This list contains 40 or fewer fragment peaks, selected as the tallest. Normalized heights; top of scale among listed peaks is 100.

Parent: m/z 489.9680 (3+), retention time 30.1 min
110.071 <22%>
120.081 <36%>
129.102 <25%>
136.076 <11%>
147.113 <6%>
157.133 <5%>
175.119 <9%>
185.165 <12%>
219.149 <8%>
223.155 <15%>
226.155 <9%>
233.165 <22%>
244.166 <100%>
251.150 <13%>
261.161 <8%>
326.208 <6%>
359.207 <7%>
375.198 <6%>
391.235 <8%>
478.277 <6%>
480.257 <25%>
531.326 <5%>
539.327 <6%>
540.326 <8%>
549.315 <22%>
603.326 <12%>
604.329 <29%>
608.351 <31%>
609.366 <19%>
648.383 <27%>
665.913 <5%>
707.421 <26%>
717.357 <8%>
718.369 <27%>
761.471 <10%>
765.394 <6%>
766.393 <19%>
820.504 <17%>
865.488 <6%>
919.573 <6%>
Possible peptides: {"HLGVAAVIVKSFAR": 0.99}
Modifications: none
Mass error: +6.8 ppm
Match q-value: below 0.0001
Protein: Aconitate hydratase A (Celly_0466, F0R9H9)
Position in protein: 654-667
Protein's organism: Cellulophaga lytica
Precursor neutral mass: 1466.882 Da
Stretches of unproven order: G3-V4, S11-A13
Peak labels: y1 at 175.119 | y4 at 480.257 | y5 at 608.351 | y6 at 707.421 | y7 at 820.504 | y8 at 919.573 | y10++ at 531.326 | y12++ at 609.366 | y13++ at 665.913 | b2 at 251.150 | b5 at 478.277 | b6 at 549.315 | b7 at 648.383 | b8 at 761.471 | a2 at 223.155 | imm. H at 110.071 | imm. F at 120.081

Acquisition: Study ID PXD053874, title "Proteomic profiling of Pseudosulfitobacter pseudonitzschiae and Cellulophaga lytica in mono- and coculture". The study covers Cellulophaga lytica and Pseudosulfitobacter pseudonitzschiae. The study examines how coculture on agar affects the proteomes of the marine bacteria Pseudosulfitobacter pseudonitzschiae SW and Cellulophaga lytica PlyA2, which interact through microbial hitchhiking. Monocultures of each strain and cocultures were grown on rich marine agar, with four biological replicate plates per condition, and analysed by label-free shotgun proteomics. Sample details: material: cells from agar colonies; medium: RMAR agar (1.2% agar). Enzymatic digestion was performed using trypsin. Tandem mass spectra were obtained on Orbitrap Exploris 480 by means of HCD fragmentation.